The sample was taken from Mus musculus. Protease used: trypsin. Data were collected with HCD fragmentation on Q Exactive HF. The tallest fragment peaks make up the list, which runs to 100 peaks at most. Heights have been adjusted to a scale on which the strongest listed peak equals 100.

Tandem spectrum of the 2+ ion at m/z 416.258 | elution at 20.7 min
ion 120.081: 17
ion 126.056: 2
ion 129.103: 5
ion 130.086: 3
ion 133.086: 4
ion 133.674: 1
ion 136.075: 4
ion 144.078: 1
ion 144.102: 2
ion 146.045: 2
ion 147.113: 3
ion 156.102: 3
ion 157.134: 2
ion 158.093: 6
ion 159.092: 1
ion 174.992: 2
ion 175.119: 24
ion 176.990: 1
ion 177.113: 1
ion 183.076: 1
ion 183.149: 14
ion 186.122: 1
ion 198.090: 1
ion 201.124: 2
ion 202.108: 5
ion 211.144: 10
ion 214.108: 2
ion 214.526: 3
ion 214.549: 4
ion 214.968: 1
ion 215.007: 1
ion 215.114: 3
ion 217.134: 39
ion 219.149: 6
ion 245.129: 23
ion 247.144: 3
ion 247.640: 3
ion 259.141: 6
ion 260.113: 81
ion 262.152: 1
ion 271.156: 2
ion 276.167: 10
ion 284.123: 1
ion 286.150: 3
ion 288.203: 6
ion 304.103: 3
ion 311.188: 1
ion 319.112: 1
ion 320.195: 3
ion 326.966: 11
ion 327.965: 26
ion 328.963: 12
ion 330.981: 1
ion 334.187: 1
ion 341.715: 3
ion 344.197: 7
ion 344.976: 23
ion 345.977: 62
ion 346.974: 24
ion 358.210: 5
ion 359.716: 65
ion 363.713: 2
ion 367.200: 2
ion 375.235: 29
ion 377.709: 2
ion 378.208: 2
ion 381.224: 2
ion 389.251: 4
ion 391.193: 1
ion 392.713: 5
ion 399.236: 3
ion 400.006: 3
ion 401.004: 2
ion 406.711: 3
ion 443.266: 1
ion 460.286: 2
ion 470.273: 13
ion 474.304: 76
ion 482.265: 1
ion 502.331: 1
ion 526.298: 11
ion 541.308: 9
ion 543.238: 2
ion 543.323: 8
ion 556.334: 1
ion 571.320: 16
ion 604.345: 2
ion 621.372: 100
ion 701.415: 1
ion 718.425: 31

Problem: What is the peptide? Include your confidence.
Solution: LPFVVTR
Certainty: 0.99

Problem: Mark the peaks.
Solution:
- y1, 175.119
- y2, 276.167
- y3, 375.235
- y4, 474.304
- y5, 621.372
- y5++, 311.188
- y6, 718.425
- y6++, 359.716
- b2, 211.144
- b3, 358.210
- y1-NH3, 158.093
- y2-NH3, 259.141
- y5-NH3, 604.345
- a2, 183.149
- int. VT, 201.124
- int. PF-CO, 217.134
- int. FV-CO, 219.149
- int. PF, 245.129
- int. FV, 247.144
- int. PFV, 344.197
- int. PFVV, 443.266
- F immonium, 120.081

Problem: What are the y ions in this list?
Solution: y1, y2, y3, y4, y5 and y6.

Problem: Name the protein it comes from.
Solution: Myosin-9 (Myh9, Q8VDD5), residues 1926 to 1932.

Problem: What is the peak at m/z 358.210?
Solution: The peak at m/z 358.210 is the ion b3, which here means the first 3 residues (LPF), charge 1+.

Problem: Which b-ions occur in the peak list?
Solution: b2 and b3.